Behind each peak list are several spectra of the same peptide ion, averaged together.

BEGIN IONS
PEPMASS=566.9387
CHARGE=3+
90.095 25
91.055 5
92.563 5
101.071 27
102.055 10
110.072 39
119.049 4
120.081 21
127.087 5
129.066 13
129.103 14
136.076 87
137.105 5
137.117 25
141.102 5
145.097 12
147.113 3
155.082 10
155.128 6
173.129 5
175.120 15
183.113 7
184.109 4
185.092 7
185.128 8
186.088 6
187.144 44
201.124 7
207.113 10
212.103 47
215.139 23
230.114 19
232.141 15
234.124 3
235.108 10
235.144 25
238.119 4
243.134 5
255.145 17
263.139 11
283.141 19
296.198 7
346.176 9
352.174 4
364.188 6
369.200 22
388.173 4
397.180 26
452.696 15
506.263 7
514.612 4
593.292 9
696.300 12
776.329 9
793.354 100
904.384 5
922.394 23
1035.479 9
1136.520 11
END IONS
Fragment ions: 101.071 (a2) | 102.055 (E immonium) | 110.072 (H immonium) | 129.066 (b2) | 136.076 (Y immonium) | 173.129 (internal-VT-CO) | 175.120 (y1) | 183.113 (internal-VT-H2O) | 187.144 (internal-TL-CO) | 201.124 (internal-VT) | 207.113 (internal-AY-CO) | 212.103 (b3-H2O) | 215.139 (internal-TL) | 230.114 (b3) | 232.141 (y2) | 235.108 (internal-AY) | 235.144 (internal-YV-CO) | 243.134 (internal-LE) | 263.139 (internal-YV) | 283.141 (b4-H2O) | 346.176 (internal-YVT-H2O) | 352.174 (y3-NH3) | 364.188 (internal-YVT) | 369.200 (y3) | 388.173 (y7-H2O++) | 397.180 (y7++) | 452.696 (y8-H2O++) | 506.263 (y4) | 593.292 (y5) | 696.300 (y6) | 776.329 (y7-NH3) | 793.354 (y7) | 904.384 (y8-H2O) | 922.394 (y8) | 1035.479 (y9) | 1136.520 (y10)
Leading candidate: GATAYVTLEPCSHHGR
Probability correct: 99%
Theoretical neutral mass: 1697.7944 Da; Explained intensity: 78%; Protein match: Riboflavin biosynthesis protein RibD (ribD, P25539)

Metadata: Taxon: Escherichia coli. Peptides were fragmented with HCD.